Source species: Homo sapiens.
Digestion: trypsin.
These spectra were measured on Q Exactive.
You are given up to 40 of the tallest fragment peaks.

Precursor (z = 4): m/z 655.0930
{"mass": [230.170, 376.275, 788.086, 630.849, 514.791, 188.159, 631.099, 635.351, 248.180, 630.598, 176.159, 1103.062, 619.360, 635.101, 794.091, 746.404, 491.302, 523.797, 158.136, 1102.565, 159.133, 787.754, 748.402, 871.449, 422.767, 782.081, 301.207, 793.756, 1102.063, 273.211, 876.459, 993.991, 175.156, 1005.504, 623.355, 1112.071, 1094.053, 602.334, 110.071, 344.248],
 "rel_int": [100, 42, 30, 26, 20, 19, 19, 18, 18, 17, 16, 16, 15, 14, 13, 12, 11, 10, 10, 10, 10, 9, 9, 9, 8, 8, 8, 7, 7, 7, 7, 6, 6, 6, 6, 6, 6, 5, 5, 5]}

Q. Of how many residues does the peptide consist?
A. A total of 14 residues.

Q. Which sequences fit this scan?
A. (tmt)-AGK(tmt)ES(ph)DEK(tmt)EQEQDK(tmt) [99%]

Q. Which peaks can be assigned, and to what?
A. 376.275 (y1) | 491.302 (y2) | 619.360 (y3) | 748.402 (y4) | 876.459 (y5) | 1005.504 (y6) | 746.404 (y8 2+) | 301.207 (b1) | 422.767 (b4 2+) | 871.449 (b9 2+) | 602.334 (y3-NH3) | 514.791 (b6-H3PO4 2+) | 273.211 (a1) | 630.598 (precursor-H3PO4 4+) | 230.170 (intact tag) | 630.849 (precursor-H3PO4 4+ isotope) | 631.099 (precursor-H3PO4 4+ 2nd isotope)

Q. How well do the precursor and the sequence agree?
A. Calculated m/z: 655.0937; error: -1.0 ppm.

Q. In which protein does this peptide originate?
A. Pre-mRNA-processing factor 40 homolog B (PRPF40B, Q6NWY9), residues 806 to 819.

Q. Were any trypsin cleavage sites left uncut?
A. 2, on the C-terminal side of K3 and K8.